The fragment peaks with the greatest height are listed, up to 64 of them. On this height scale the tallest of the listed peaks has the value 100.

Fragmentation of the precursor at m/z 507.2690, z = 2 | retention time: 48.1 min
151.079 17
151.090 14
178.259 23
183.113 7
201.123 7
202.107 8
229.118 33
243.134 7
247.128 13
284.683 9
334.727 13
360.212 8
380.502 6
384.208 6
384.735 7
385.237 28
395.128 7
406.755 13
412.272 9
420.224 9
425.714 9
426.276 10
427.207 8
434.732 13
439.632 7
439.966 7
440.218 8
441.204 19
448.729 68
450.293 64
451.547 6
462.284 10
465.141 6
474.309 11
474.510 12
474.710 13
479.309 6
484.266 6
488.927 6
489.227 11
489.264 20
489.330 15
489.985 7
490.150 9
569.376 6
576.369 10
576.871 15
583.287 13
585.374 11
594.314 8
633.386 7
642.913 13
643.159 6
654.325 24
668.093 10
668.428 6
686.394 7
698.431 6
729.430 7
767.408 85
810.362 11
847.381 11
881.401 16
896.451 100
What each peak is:
y2+ +EV 247.128
y3+ +L 360.212
y5+ +YA 594.314
b3+ +KQY 420.224
b4+ +Y 583.287
b5+ +A 654.325
b6+ +L 767.408
b6++ 384.208
b7+ +E 896.451
b7++ 448.729
y2-H2O+ 229.118
b7-NH3++ 440.218
ID: KQYYALEV (confidence 99%)
Mods: none
Chemical formula: C48H72N10O14
Precursor error: +0.5 ppm
Share of listed intensity explained: 39%
Backbone bonds with an ion: 5 of 7
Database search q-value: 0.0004
Source protein: COP9 signalosome complex subunit 5 (COPS5, Q92905)
Protein positions: 219-226
Stretches of unproven order: K1-Y3

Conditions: Species: Homo sapiens. Sample conditions: material: brain tumor tissue; clinical group: medulloblastoma; extract: HLA class I immunoprecipitation (W6/32). Keep in mind that nobody digested this sample with a protease before measuring it. These are CID spectra acquired on Orbitrap Fusion Lumos.